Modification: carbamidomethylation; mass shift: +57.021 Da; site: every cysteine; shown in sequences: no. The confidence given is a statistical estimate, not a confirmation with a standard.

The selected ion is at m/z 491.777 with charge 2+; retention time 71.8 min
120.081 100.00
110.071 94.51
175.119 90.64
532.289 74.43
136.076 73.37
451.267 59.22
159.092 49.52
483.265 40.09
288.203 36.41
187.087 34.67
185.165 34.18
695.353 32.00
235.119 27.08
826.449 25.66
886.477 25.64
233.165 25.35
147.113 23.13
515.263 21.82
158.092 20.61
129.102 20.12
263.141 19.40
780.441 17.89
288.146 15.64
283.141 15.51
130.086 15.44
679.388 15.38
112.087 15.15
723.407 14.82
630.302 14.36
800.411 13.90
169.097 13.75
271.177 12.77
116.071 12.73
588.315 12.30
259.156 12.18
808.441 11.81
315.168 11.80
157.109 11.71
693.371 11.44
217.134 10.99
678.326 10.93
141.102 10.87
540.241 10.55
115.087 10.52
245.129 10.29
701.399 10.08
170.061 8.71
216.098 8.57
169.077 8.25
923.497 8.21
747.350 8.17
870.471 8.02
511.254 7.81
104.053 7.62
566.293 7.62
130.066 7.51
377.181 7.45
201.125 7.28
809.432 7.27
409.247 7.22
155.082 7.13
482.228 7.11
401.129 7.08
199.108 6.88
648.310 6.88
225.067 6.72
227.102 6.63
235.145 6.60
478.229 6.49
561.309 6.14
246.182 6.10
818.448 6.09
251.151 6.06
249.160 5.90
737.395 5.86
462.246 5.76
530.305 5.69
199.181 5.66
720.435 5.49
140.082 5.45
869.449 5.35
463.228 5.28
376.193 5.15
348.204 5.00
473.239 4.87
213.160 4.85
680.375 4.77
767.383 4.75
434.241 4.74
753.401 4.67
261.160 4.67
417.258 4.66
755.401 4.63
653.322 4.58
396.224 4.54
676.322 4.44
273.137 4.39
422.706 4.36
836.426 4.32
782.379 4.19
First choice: RFLDYLR (99%)
Modified residues: none; Formula: C46H71N13O11; Monoisotopic mass: 981.5396 Da; Explained intensity: 44%; Bonds covered: 5 of 6; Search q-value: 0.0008; Observed mass: 981.539 Da; Termini: one end was not made by the enzyme; Residues the ladder does not order: F2-L3
Matched peaks: {"175.119": "y1", "288.203": "y2", "451.267": "y3", "566.293": "y4", "826.449": "y6", "417.258": "b3", "532.289": "b4", "695.353": "b5", "808.441": "b6", "157.109": "y1-H2O", "158.092": "y1-NH3", "271.177": "y2-NH3", "434.241": "y3-NH3", "515.263": "b4-NH3", "678.326": "b5-NH3", "780.441": "a6", "483.265": "p-NH3^2", "233.165": "FL-CO internal", "261.160": "FL internal", "112.087": "Imm-R-NH3", "120.081": "Imm-F", "136.076": "Imm-Y"}

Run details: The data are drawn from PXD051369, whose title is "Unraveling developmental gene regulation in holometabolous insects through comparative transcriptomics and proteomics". The sample originates from Bombyx mori. Sample conditions: material: whole animal; time: egg, freshly laid (white); stage: egg. The peptides result from digestion with trypsin. Instrument = Orbitrap Exploris 480; fragmentation = HCD.